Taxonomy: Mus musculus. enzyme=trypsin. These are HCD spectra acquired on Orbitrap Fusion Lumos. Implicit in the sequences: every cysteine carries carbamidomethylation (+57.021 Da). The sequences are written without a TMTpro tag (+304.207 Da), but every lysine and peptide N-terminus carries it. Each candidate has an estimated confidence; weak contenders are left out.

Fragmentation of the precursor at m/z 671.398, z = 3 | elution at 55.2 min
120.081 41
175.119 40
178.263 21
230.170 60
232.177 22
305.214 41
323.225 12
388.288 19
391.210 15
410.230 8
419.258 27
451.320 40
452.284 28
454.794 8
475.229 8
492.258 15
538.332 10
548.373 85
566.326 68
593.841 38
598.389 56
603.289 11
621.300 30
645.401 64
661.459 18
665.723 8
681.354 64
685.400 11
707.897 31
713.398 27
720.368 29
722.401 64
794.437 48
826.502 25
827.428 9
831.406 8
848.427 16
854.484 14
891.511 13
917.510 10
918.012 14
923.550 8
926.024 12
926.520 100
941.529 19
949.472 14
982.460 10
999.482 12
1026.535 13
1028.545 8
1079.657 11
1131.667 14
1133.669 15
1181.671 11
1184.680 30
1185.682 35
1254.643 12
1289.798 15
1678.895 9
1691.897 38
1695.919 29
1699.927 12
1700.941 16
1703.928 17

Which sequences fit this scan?
* NGKYDLDFK, 90%

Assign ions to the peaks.
imm. F 120.081
intact tag 305.214
b1 419.258
y1 451.320
b3^2 454.794
b5^2 593.841
y2 598.389
precursor-NH3^3 665.723
b7^2 707.897
y4 826.502
y5 941.529

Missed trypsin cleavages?
Yes, 1: after K3.